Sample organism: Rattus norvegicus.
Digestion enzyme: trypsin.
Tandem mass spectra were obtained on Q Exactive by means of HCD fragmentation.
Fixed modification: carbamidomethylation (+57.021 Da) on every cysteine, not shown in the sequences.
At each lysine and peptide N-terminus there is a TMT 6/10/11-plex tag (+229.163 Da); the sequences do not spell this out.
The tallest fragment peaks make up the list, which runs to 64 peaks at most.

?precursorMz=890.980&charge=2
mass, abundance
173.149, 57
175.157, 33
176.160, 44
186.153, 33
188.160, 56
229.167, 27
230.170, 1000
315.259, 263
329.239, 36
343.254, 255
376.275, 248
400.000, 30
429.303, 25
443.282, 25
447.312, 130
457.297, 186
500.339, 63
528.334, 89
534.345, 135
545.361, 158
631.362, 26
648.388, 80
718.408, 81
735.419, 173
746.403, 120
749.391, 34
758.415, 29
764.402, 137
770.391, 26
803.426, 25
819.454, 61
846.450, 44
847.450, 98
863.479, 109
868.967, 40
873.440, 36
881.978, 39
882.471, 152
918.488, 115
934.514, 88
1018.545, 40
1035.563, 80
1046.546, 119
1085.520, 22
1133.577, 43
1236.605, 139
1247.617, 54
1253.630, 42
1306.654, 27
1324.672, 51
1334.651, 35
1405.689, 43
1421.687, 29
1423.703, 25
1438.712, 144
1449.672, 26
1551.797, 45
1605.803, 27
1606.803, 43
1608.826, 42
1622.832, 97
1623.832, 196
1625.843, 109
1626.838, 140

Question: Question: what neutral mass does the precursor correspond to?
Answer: It is 1779.945 Da, since (m/z − 1.00728) × 2 gives that value.

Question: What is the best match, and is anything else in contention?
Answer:
1. INAW[+31.9898]TAQSNSAK [fairly high, 90%]

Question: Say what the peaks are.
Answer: whole tag 230.17; a1 315.26; b1 343.25; y1 376.28; b2 457.30; y5 735.42; prec-NH3(2+) 882.47; y11 1438.71; y9-NH3 1236.61; y3 534.35; y2 447.31; b4 746.40; b7 1046.55; b6 918.49; y6 863.48; b5 847.45; b3 528.33; y7 934.51; a4 718.41; y4 648.39; y8 1035.56; a3 500.34; a5 819.45; b9 1247.62; y10 1324.67; y6-NH3 846.45; b8 1133.58; b11 1405.69; y9 1253.63; y8-NH3 1018.55; prec-H2O(2+) 881.98; b10 1334.65; y11-NH3 1421.69; y10-H2O 1306.65; y4-NH3 631.36; a2 429.30

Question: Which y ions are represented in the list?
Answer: y1, y2, y3, y4, y5, y6, y7, y8, y9, y10 and y11.

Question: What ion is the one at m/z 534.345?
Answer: m/z 534.345, ion y3, the last 3 residues (SAK), charge 1+.